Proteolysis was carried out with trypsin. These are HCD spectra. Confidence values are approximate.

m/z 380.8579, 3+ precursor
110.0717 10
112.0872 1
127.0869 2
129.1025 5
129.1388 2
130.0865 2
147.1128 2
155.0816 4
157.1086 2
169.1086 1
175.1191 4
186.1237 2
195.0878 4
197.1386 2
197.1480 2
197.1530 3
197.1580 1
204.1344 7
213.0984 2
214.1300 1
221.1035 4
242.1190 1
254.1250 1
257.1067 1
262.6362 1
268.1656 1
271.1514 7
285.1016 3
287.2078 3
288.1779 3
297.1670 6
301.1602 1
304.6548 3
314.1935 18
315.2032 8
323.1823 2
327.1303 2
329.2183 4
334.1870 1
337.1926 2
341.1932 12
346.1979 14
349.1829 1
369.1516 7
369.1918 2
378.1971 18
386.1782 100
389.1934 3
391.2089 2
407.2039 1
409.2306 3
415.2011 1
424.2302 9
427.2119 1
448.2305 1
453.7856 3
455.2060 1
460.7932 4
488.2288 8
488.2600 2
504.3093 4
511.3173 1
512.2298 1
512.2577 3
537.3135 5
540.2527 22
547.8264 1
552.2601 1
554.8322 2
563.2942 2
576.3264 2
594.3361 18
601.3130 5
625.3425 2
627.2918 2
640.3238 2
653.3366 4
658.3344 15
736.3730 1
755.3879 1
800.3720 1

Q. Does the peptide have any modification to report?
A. Yes. To report: oxidation on M8.

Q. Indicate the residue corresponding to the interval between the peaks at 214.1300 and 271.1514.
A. The residue matching the gap of 57.0214 is glycine (G), residue mass 57.0215.

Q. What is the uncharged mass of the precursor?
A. Take the m/z, subtract 1.00728, multiply what remains by 3, and you get 1139.552 Da.

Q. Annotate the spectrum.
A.
m/z 147.1128: y1 +K
m/z 204.1344: y2 +G
m/z 341.1932: y3 +H
m/z 488.2288: y4 +M(ox)
m/z 601.3130: y5 +L
m/z 301.1602: y5(2+)
m/z 658.3344: y6 +G
m/z 755.3879: y7 +P
m/z 378.1971: y7(2+)
m/z 214.1300: b2 +RG
m/z 271.1514: b3 +G
m/z 386.1782: b4 +D
m/z 242.1190: b5(2+) +P
m/z 540.2527: b6 +G
m/z 653.3366: b7 +L
m/z 800.3720: b8 +M(ox)
m/z 129.1025: y1-H2O
m/z 130.0865: y1-NH3
m/z 186.1237: y2-H2O
m/z 323.1823: y3-H2O
m/z 424.2302: y4-CH4SO
m/z 537.3135: y5-CH4SO
m/z 594.3361: y6-CH4SO
m/z 346.1979: y7-CH4SO(2+)
m/z 254.1250: b3-NH3
m/z 369.1516: b4-NH3
m/z 736.3730: b8-CH4SO
m/z 512.2577: a6
m/z 625.3425: a7
m/z 127.0869: int. PG-CO
m/z 155.0816: int. PG
m/z 195.0878: int. HG
m/z 257.1067: int. M(ox)H-CO
m/z 268.1656: int. PGL
m/z 285.1016: int. M(ox)H
m/z 327.1303: int. GGDP
m/z 415.2011: int. PGLM(ox)
m/z 455.2060: int. GLM(ox)H
m/z 552.2601: int. PGLM(ox)H
m/z 110.0717: imm(H)
m/z 112.0872: imm(R-NH3)

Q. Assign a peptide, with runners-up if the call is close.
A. RGGDPGLM(ox)HGK (99%)